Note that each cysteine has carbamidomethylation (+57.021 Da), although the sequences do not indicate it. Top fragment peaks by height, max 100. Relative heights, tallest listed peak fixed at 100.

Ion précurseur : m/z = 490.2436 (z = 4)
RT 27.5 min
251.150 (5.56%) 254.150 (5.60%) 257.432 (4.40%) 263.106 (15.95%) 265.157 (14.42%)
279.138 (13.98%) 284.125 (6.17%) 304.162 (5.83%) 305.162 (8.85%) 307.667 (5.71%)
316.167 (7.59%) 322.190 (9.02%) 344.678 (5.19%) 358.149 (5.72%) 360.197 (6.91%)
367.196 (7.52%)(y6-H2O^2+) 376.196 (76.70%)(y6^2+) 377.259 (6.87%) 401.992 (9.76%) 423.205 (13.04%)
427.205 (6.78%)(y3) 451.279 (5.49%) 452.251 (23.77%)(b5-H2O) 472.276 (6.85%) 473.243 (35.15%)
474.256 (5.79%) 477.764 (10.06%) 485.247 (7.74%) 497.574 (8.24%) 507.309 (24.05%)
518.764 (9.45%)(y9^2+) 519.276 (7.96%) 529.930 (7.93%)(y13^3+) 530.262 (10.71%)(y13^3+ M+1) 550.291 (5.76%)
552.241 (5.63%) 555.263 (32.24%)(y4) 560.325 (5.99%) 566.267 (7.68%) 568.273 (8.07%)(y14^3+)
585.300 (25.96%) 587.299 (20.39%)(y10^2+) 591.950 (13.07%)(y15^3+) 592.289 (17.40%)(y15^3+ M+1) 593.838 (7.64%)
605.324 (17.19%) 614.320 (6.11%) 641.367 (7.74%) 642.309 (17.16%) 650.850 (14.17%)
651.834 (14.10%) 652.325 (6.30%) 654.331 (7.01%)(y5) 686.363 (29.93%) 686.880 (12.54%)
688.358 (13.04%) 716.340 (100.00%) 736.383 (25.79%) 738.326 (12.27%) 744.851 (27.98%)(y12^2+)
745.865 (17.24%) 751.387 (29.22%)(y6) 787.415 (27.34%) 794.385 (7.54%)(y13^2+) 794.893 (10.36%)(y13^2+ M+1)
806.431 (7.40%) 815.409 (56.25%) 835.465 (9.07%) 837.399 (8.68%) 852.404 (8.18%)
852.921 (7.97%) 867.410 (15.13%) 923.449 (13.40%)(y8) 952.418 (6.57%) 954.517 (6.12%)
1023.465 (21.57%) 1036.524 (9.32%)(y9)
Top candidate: ALADVWEHLGDPVQRDH - 99%
Calculated mass: 1956.9442 Da
Precursor error: +0.5 ppm
Explained intensity: 30%
Bonds covered: 11 of 16
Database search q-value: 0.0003
Taxon: Myxococcus xanthus

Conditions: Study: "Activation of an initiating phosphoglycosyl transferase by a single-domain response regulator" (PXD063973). The origin of the sample is Myxococcus xanthus DK 1622. Digest: trypsin. Acquisition: HCD on Orbitrap Exploris 480.